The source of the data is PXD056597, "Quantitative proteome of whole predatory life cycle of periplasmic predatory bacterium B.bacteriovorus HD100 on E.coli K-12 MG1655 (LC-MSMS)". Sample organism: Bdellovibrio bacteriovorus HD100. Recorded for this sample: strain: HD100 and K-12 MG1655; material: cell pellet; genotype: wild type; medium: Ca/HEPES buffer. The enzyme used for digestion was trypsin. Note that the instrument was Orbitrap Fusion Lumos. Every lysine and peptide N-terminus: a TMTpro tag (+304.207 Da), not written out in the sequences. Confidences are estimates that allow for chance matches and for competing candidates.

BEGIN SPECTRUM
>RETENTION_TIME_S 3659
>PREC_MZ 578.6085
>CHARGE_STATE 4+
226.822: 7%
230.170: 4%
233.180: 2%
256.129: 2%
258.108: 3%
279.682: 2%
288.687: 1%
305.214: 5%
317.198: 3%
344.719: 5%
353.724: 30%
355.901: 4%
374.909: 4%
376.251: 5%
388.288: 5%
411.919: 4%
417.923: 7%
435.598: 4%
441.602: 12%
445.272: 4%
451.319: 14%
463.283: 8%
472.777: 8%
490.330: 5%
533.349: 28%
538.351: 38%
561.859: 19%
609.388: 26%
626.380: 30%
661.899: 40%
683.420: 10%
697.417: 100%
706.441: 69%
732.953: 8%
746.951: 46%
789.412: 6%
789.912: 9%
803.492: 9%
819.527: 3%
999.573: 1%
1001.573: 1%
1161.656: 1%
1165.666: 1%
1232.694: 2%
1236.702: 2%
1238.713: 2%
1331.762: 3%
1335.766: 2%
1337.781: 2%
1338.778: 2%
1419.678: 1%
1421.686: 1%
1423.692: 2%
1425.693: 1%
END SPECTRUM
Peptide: ASLGKGEAAVLPASK
Posterior probability: 99%
Elemental formula: C85[13C]21H182N20[15N]6O29; Calculated monoisotopic mass: 2310.4093 Da; Precursor error: -1.9 ppm; Intensity explained: 80%; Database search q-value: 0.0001; Protein: ATP synthase subunit a (atpB, Q6MRR3); Protein's organism: Bdellovibrio bacteriovorus
Peak annotations: int(PAS) at 256.129, int(GEA) at 258.108, cleaved tag at 305.214, y4-H2O++ at 344.719, y4++ at 353.724, b1 at 376.251, b2-H2O at 445.272, y1 at 451.319, b2 at 463.283, int(GK) at 490.330, b5++ at 533.349, y2 at 538.351, b6++ at 561.859, y3 at 609.388, b7++ at 626.380, b8++ at 661.899, b9++ at 697.417, y4 at 706.441, b10++ at 746.951, b11++ at 803.492, y5 at 819.527